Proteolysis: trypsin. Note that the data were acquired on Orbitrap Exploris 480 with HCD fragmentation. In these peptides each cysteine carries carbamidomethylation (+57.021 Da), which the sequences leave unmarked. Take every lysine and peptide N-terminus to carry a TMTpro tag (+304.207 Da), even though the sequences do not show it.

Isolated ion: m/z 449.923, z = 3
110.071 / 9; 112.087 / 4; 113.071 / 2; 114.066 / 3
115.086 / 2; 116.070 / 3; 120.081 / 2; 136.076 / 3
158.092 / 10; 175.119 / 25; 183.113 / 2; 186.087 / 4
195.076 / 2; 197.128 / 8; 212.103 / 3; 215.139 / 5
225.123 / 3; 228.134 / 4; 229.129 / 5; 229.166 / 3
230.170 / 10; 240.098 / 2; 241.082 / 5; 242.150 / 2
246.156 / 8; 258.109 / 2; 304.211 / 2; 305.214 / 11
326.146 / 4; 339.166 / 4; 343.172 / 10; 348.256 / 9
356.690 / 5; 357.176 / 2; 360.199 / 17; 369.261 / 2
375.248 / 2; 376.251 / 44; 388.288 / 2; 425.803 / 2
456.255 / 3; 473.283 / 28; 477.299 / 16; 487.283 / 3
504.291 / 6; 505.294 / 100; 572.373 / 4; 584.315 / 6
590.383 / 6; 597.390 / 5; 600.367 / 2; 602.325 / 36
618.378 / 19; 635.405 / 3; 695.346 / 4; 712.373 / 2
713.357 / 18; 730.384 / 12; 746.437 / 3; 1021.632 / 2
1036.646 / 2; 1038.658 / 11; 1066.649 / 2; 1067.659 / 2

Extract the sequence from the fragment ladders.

A precursor at m/z 449.923 with charge 3+ means a neutral mass of 1346.747 Da.

We read the y series from the C-terminus, starting from water plus a proton (19.018):
y1 175.119: +156.101 = R
y2 246.156: +71.037 = A
y3 360.199: +114.043 = N
y4 473.283: +113.084 = L/I
y5 602.325: +129.042 = E
y6 730.384: +128.059 = Q
Last y -> MH+ (whole peptide): 617.37 = a stretch that the mass alone does not identify

For the b series, read from the N-terminus and start from a proton (1.007):
b1 376.251: +375.244 = A with the terminal +304.21
b2 505.294: +129.043 = E
b3 618.378: +113.084 = L/I
b4 746.437: +128.059 = Q

The peptide AELQELNAR is the match, with a theoretical mass of 1346.748 Da. The steps do not tell L from I, so the letters chosen there are not shown by the ladders.

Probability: 99%
Assigned peaks: 112.087 (imm(R-NH3)) | 158.092 (y1-NH3) | 175.119 (y1) | 186.087 (int(NA)) | 228.134 (int(LN)) | 229.129 (y2-NH3) | 240.098 (int(QE-H2O)) | 242.150 (int(LQ)) | 246.156 (y2) | 258.109 (int(QE)) | 305.214 (whole tag) | 339.166 (int(ELN-H2O)) | 343.172 (y3-NH3) | 348.256 (a1) | 356.690 (y6-H2O++) | 357.176 (int(ELN)) | 360.199 (y3) | 376.251 (b1) | 456.255 (y4-NH3) | 473.283 (y4) | 477.299 (a2) | 487.283 (b2-H2O) | 505.294 (b2) | 584.315 (y5-H2O) | 590.383 (a3) | 600.367 (b3-H2O) | 602.325 (y5) | 618.378 (b3) | 712.373 (y6-H2O) | 713.357 (y6-NH3) | 730.384 (y6) | 746.437 (b4)